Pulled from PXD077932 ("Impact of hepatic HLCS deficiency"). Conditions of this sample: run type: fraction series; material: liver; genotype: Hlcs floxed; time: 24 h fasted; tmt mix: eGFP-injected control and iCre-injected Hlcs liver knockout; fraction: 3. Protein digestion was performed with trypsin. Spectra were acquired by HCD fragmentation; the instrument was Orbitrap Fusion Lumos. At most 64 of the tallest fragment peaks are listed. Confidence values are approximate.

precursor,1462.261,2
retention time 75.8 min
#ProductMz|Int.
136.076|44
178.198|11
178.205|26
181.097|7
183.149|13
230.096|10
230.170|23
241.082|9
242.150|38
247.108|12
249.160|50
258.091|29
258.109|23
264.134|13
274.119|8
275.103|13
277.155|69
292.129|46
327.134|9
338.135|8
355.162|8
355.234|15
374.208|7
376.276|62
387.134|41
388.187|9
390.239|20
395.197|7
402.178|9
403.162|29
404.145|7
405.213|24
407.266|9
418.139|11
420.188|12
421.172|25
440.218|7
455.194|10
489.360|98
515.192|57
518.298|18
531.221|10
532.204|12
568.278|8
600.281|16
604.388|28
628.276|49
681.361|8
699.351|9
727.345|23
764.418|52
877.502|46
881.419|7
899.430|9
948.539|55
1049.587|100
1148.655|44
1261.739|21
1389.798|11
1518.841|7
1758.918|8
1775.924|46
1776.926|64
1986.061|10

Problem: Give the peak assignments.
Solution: 136.076 [imm Y] | 230.096 [int. PC[Carbamidomethyl]-CO] | 230.170 [intact tag] | 242.150 [int. LQ] | 249.160 [a2] | 258.091 [int. PC[Carbamidomethyl]] | 258.109 [int. QE] | 264.134 [int. QY-CO] | 277.155 [b2] | 292.129 [int. QY] | 355.162 [int. QEP] | 355.234 [int. LLQ] | 376.276 [y1] | 387.134 [int. PC[Carbamidomethyl]E] | 390.239 [b3] | 403.162 [int. YQE-H2O] | 405.213 [int. LQY] | 418.139 [int. C[Carbamidomethyl]EQ] | 420.188 [int. QYQ] | 421.172 [int. YQE] | 489.360 [y2] | 515.192 [int. PC[Carbamidomethyl]EQ] | 518.298 [b4] | 531.221 [int. C[Carbamidomethyl]EQL] | 604.388 [y3] | 628.276 [int. PC[Carbamidomethyl]EQL] | 681.361 [b5] | 727.345 [int. PC[Carbamidomethyl]EQLV] | 764.418 [y4] | 877.502 [y5] | 948.539 [y6] | 1049.587 [y7] | 1148.655 [y8] | 1261.739 [y9] | 1389.798 [y10] | 1518.841 [y11] | 1775.924 [y13] | 1776.926 [y13 13C] | 1986.061 [y15]

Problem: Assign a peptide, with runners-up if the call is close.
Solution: YLLQYQEPIPC[Carbamidomethyl]EQLVTALC[Carbamidomethyl]DIK[TMT6plex] - 99%

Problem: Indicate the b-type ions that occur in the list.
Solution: b2, b3, b4 and b5.

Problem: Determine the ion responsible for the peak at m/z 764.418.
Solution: The ion y4 accounts for m/z 764.418: the last 4 residues (CDIK), charge 1+.

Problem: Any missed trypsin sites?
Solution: No, none.